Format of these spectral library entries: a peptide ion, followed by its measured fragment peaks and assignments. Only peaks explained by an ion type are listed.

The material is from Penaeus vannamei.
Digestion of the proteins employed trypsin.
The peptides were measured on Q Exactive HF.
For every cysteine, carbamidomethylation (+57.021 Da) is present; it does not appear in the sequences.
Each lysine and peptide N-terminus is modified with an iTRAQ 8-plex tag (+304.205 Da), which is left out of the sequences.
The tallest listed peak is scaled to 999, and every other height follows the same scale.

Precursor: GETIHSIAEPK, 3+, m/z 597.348
110.072	999	immonium H
421.736	478	b5^2
451.318	464	y1
456.247	498	b6-H2O^2
465.252	613	b6^2
512.790	159	b7-H2O^2
548.372	763	y2
557.314	152	b8^2
592.325	292	b3
677.413	145	y3
705.406	450	b4
748.451	192	y4
Probability: 0.99

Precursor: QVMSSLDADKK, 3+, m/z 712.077
305.209	605	whole tag
433.268	999	b1
442.310	500	y2^2
451.315	862	y1
532.339	457	b2
535.343	492	y4^2
663.380	266	b3
706.408	240	precursor-NH3^3
851.489	235	y10^2
1065.551	257	b7
Probability: 0.99

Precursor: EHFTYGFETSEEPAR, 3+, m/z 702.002
110.071	903	immonium H
136.075	442	immonium Y
175.119	647	y1
286.159	933	b2^2
326.181	266	y3-NH3
343.207	502	y3
359.694	347	b3^2
401.211	737	b4-H2O^2
410.217	457	b4^2
434.252	999	b1
472.250	262	y4
520.261	380	b6^2
571.310	825	b2
688.321	218	y6
789.372	540	y7
918.416	221	y8
1122.497	368	y10
1285.571	225	y11
Probability: 0.99

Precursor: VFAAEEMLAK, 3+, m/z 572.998
102.055	295	immonium E
104.053	332	immonium M
201.087	96	int. AE
259.092	138	int. EE
305.210	221	whole tag
404.280	464	b1
451.316	999	y1
522.354	833	y2
551.346	207	b2
622.385	376	b3
635.439	241	y3
693.423	324	b4
822.466	296	b5
951.509	673	b6
1082.548	174	b7
Probability: 0.99